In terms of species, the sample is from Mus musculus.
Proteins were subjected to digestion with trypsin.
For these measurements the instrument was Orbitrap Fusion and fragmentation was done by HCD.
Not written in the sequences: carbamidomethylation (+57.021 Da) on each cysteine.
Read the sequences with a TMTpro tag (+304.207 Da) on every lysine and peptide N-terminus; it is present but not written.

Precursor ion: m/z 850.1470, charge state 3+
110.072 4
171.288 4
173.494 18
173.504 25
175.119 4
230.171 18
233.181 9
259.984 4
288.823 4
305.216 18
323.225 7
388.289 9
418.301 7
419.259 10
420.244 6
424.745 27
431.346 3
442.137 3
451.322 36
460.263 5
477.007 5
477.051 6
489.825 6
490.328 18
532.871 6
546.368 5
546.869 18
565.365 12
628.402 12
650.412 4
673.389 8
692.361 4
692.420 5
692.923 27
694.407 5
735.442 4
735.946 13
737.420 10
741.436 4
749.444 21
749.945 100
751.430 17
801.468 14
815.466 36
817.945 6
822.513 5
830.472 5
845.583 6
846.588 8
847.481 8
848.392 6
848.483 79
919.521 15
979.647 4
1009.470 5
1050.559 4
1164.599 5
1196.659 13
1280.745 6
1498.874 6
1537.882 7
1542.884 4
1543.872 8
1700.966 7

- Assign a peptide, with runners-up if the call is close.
  LKEIYENMAPGENK, 99%

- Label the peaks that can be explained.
  451.322: y1, 565.365: y2, 694.407: y3, 751.430: y4, 848.483: y5, 424.745: y5++, 919.521: y6, 460.263: y6++, 1050.559: y7, 1164.599: y8, 418.301: b1, 979.647: b3, 490.328: b3++, 546.869: b4++, 628.402: b5++, 692.923: b6++, 1498.874: b7, 749.945: b7++, 815.466: b8++, 1700.966: b9, 830.472: y5-H2O, 741.436: b7-NH3++, 305.216: tag ion

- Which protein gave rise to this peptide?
  26S proteasome non-ATPase regulatory subunit 2 (Psmd2, Q8VDM4), residues 106 to 119.

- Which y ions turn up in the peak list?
  y1, y2, y3, y4, y5, y6, y7 and y8.

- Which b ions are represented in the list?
  b1, b3, b4, b5, b6, b7, b8 and b9.

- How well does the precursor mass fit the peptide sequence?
  By calculation the m/z is 850.1469, which means an error of +0.1 ppm.